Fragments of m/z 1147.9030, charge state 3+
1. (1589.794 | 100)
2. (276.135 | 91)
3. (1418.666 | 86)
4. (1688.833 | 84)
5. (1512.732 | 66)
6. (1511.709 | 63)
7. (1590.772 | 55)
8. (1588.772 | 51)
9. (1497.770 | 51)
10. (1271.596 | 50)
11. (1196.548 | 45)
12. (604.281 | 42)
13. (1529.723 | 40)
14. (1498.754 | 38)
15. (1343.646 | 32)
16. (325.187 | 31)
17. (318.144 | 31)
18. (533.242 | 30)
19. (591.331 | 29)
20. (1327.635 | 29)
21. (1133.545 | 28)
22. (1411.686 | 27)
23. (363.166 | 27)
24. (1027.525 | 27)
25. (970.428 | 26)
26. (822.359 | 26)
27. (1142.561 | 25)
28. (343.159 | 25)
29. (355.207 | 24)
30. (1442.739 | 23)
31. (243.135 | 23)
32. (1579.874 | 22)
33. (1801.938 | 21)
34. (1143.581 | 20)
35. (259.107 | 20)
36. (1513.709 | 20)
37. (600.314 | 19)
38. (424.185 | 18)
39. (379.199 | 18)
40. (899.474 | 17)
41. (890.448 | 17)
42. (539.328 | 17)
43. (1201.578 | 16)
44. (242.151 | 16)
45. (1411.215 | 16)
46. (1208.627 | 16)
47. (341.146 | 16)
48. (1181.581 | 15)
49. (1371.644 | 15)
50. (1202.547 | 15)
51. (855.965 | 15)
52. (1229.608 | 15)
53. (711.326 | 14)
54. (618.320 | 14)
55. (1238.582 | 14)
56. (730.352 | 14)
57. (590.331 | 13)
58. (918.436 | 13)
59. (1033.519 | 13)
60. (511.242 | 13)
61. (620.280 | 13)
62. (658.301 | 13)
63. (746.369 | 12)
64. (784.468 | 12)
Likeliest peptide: FQSSAVMALQEASEAYLVGLFGDTNLC[+57.0215]AIHAK
Match probability: 0.60
Measured neutral mass: 3440.687 Da
Labelled peaks:
ion	m/z
b2-NH3	259.11
b2	276.14
y3	355.21
b3	363.17
y5	539.33
b9-NH3	918.44
y9	1027.53
y10	1142.56
y11-H2O	1181.58
y26++	1411.69
y14-H2O	1498.75

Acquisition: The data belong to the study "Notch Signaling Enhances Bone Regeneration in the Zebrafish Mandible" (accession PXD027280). Sample species: Danio rerio. Experimental condition: material: regenerating mandible tissue. enzyme=trypsin. The data come from Q Exactive HF. Multiply charged fragments may be listed at their singly charged m/z, since the data were charge-deconvoluted.